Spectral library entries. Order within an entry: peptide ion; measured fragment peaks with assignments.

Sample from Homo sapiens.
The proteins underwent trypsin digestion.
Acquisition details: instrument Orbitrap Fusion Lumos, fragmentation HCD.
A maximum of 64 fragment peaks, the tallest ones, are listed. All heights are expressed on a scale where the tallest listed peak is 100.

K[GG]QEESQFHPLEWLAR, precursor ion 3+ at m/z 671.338
175.12 ... 6 = y1 | 178.21 ... 9 | 178.23 ... 5 | 183.15 ... 2 = int. PL-CO | 211.14 ... 2 = int. PL | 243.11 ... 3 |
257.14 ... 2 = int. FH-CO | 260.17 ... 5 | 285.13 ... 3 = int. FH | 297.16 ... 3 | 354.18 ... 4 = b2-NH3 | 359.24 ... 2 = y3 |
371.21 ... 7 = b2 | 442.75 ... 15 = y7^2+ | 493.74 ... 3 | 500.24 ... 5 = b3 | 502.28 ... 3 = y8-H2O^2+ | 511.28 ... 7 = y8^2+ |
522.25 ... 2 | 542.25 ... 2 | 545.32 ... 9 = y4 | 550.76 ... 7 | 564.76 ... 9 = b8^2+ | 584.62 ... 3 |
627.99 ... 2 | 633.33 ... 16 | 640.34 ... 3 = y10-NH3^2+ | 640.66 ... 4 | 646.66 ... 3 | 652.33 ... 21 |
653.99 ... 2 | 659.66 ... 16 | 665.34 ... 4 = p-H2O^3+ | 665.67 ... 10 = p-NH3^3+ | 674.36 ... 9 = y5 | 692.36 ... 11 = y11^2+ |
730.32 ... 3 | 747.88 ... 5 = y12-H2O^2+ | 756.89 ... 11 = y12^2+ | 758.31 ... 2 | 759.32 ... 3 | 787.45 ... 7 = y6 |
790.41 ... 2 | 812.40 ... 10 = y13-H2O^2+ | 821.41 ... 40 = y13^2+ | 827.39 ... 2 = b12^2+ | 844.38 ... 4 = b6 | 867.46 ... 3 |
867.93 ... 2 | 876.43 ... 4 = y14-H2O^2+ | 876.93 ... 15 = y14-NH3^2+ | 884.50 ... 100 = y7 | 885.93 ... 10 | 890.92 ... 2 |
949.47 ... 2 | 949.98 ... 4 | 956.41 ... 3 | 973.45 ... 2 = b7-H2O | 974.42 ... 2 = b7-NH3 | 991.45 ... 13 = b7 |
1021.56 ... 12 = y8 | 1023.55 ... 2 | 1128.51 ... 5 = b8 | 1168.63 ... 6 = y9
Probability: 99%